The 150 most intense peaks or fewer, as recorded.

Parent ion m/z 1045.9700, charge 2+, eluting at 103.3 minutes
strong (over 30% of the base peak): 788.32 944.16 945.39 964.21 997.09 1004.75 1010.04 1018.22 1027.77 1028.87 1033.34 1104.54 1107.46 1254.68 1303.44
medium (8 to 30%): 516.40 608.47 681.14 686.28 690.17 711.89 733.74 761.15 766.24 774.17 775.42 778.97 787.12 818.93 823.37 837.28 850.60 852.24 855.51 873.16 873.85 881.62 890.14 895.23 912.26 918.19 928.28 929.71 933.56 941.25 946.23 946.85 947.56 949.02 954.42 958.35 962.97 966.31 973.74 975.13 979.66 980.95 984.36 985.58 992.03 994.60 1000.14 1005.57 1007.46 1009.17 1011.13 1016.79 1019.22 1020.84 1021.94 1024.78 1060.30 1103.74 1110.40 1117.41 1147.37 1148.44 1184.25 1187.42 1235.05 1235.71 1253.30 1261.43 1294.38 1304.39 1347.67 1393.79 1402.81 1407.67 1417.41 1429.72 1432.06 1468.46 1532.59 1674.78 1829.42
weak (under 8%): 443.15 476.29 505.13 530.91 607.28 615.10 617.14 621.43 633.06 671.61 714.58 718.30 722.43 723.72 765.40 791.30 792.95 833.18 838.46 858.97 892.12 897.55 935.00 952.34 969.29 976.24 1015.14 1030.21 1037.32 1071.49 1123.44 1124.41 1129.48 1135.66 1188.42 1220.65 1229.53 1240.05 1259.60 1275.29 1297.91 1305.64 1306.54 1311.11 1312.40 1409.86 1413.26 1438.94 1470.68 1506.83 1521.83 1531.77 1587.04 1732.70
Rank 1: DNEYSDLFYGVPWSQGTL (low)
Observed mass: 2089.925 Da
Fragment matches:
y7 788.32
b7 837.28
b7+i 838.46
b8-18 966.31
b8 984.36
y10 1107.46
b9-18 1129.48
b9 1147.37
b10-17 1187.42
b10-17+i 1188.42
y11 1254.68
b11 1303.44
b11+i 1304.39
y15 1732.70

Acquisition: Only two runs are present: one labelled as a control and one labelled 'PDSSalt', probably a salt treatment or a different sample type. Protease: trypsin. These are CID spectra. MS2 resolution: low (0.5 m/z tolerance).